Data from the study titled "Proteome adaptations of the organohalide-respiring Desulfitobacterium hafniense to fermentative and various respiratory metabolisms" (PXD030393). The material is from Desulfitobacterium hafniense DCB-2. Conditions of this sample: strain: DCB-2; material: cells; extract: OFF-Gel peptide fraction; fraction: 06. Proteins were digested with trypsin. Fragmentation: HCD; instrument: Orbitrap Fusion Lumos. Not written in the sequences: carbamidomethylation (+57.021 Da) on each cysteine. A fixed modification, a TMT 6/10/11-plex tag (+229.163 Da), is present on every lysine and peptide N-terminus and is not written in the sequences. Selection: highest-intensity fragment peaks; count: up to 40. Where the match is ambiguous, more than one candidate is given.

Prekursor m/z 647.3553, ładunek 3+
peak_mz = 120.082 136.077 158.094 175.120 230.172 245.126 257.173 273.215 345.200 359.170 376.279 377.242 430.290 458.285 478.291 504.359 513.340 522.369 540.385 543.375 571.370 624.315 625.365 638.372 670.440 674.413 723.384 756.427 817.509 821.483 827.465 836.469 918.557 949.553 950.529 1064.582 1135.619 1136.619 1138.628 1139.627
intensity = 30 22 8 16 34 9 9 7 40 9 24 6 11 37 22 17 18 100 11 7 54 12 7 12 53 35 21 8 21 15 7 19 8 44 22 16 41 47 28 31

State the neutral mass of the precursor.
That works out to 1939.044 Da: (m/z − 1.00728) × 3.

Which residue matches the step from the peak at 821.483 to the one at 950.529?
Subtraction gives 129.046, which matches the residue mass of glutamate (E) (129.043).

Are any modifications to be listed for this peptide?
No reportable modification.

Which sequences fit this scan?
FTPVFEYANEHK
Chance of being right: 99%
Close rivals: none close

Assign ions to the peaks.
immonium F 120.082
immonium Y 136.077
whole tag 230.172
y2(2+) 257.173
y1 376.279
b1 377.242
b2 478.291
y2 513.340
b4 674.413
y4 756.427
b5 821.483
y5 827.465
b6 950.529
Looks chimeric with: DLIVFTNSR (2+), giving y1 175.120, b2 458.285, b3 571.370, y5 624.315, b4 670.440, y6 723.384, b5 817.509, y7 836.469, b6 918.557, y8 949.553